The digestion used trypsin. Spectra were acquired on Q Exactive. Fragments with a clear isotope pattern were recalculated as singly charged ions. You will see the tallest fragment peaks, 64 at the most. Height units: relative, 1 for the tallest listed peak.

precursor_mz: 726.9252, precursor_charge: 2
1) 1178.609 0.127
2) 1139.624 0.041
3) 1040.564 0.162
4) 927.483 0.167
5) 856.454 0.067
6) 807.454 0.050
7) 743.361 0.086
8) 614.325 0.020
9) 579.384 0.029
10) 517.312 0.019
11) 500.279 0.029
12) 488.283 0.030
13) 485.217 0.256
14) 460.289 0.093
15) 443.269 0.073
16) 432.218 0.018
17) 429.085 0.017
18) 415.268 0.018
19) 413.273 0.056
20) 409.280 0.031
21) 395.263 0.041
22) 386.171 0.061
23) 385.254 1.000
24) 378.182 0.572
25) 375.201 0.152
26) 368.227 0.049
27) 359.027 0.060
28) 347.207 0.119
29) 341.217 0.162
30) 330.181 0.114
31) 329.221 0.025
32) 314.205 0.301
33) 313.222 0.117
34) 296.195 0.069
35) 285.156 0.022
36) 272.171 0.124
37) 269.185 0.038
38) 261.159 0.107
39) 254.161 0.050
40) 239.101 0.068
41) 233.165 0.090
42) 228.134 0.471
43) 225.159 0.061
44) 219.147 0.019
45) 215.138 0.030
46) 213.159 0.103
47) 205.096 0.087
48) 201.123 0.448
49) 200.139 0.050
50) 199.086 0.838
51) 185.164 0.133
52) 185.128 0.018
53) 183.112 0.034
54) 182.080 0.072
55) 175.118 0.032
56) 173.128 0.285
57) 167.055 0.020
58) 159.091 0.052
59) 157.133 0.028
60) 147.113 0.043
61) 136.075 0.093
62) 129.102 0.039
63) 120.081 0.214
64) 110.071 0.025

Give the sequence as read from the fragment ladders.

The neutral mass of the precursor (m/z 726.9252, 2+) is 1451.836 Da.

Beginning at water plus a proton (19.018), read the y ions from the C-terminus:
y 385.254: +366.236 = residues not identified by this step
y 500.279: +115.025 = D
y 614.325: +114.046 = N
y 743.361: +129.036 = E
y 856.454: +113.093 = L/I
y 927.483: +71.029 = A
y 1040.564: +113.081 = L/I
y 1139.624: +99.060 = V
Beyond the last y ion, up to the whole peptide (MH+): 313.22 = residues not identified by this step

b ladder, read from the N-terminal end, beginning with a proton (1.007):
b2 201.123: +200.116 = maybe L/I + S, or T + V; order not shown
b3 314.205: +113.082 = L/I
b4 413.273: +99.068 = V

Result: [gap 200.116]LVLALEND[gap 366.236], incomplete where a mass is shown. Any L could be I.

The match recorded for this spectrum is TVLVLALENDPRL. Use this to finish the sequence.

TV weighs 200.116, for the gap of 200.116.
PRL weighs 366.238, for the gap of 366.236.
Its calculated mass is 1451.835 Da, and the precursor gives 1451.836.

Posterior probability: 99%
Fragment assignments: 173.13 -> a2+; 183.11 -> b2-H2O+; 201.12 -> b2+; 296.20 -> b3-H2O+; 314.21 -> b3+; 368.23 -> y3-NH3+; 385.25 -> y3+; 395.26 -> b4-H2O+; 413.27 -> b4+; 500.28 -> y4+; 579.38 -> b6-H2O+; 614.33 -> y5+; 743.36 -> y6+; 856.45 -> y7+; 927.48 -> y8+; 1040.56 -> y9+; 1139.62 -> y10+